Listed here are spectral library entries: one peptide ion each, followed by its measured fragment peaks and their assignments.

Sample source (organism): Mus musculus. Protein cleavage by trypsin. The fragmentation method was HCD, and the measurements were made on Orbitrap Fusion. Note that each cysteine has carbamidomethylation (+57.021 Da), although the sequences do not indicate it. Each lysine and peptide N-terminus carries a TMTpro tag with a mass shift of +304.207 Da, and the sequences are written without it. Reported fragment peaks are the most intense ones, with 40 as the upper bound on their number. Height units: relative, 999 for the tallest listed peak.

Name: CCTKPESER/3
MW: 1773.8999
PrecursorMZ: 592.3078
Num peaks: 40
175.12 329 y(1)
230.17 110
305.22 60 cleaved tag
388.29 55
391.19 210 y(3)
465.25 63 b(1)
579.82 355 b(4)++
586.31 62 precursor-H2O+++
600.26 93 y(5)-NH3
617.29 307 y(5)
655.84 63 y(8)++
692.87 118 b(6)++
735.86 90
743.35 61
771.87 74
773.38 128
786.90 55
798.88 127
800.90 151 b(8)++
801.89 85
806.90 485
807.39 999
809.40 595
810.40 727
822.89 75
997.49 59
1435.61 81
1447.65 56
1450.64 191
1452.64 441
1454.64 314
1456.64 106
1458.66 149
1460.66 236
1462.67 203
1464.67 314
1466.67 255
1480.63 65
1483.63 57
1488.65 58
Confidence in the match: high